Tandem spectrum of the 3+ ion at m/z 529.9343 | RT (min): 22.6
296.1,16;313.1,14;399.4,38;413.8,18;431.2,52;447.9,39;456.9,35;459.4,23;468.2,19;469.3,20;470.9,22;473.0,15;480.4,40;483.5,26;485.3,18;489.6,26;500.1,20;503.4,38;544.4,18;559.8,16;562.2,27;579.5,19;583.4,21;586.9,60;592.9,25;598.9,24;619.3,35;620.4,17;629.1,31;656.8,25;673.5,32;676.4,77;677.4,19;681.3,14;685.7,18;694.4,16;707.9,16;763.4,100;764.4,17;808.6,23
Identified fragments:
  431.2 y3
  447.9 b8-H2O++
  456.9 b8++
  485.3 b9++
  503.4 y9++
  562.2 y4
  579.5 b11++
  583.4 b5
  619.3 y5
  620.4 y5 iso1
  673.5 y12++
  676.4 y6
  677.4 y6 iso1
  763.4 y7
  764.4 y7 iso1
Best match: NKKPDELSGGMQQR
Match probability: 99%
PTMs: none
Molecular formula: C64H110N22O23S
Mass error: -1.5 ppm
Explained intensity: 48%
Bonds covered: 7 of 13

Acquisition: Proteins were digested with trypsin. MS2 resolution: low (0.5 m/z tolerance).